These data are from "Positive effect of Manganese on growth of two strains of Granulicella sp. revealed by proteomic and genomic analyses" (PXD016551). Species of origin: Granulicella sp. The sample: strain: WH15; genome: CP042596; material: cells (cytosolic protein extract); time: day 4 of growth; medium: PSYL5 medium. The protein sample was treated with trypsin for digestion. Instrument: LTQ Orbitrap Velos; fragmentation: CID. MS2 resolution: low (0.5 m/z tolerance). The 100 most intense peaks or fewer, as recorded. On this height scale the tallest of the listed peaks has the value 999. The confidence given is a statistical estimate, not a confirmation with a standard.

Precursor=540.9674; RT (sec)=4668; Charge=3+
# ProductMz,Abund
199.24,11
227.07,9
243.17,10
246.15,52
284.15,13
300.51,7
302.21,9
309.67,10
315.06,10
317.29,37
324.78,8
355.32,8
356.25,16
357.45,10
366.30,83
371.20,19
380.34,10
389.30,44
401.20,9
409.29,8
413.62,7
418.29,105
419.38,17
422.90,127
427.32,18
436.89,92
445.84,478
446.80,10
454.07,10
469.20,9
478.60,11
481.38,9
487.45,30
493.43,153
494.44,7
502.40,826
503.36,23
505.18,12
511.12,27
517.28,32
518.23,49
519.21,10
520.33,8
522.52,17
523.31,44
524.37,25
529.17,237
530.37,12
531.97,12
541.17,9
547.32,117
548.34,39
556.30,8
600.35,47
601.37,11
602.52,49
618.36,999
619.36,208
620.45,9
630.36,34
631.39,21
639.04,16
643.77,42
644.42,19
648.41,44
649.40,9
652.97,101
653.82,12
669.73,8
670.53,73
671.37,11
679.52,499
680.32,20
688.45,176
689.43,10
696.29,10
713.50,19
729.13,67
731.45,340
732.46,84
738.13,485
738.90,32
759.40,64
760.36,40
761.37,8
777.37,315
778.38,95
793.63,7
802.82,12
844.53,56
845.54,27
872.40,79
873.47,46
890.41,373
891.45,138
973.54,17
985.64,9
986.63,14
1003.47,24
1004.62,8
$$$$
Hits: unknown
Observed mass: 1619.880 Da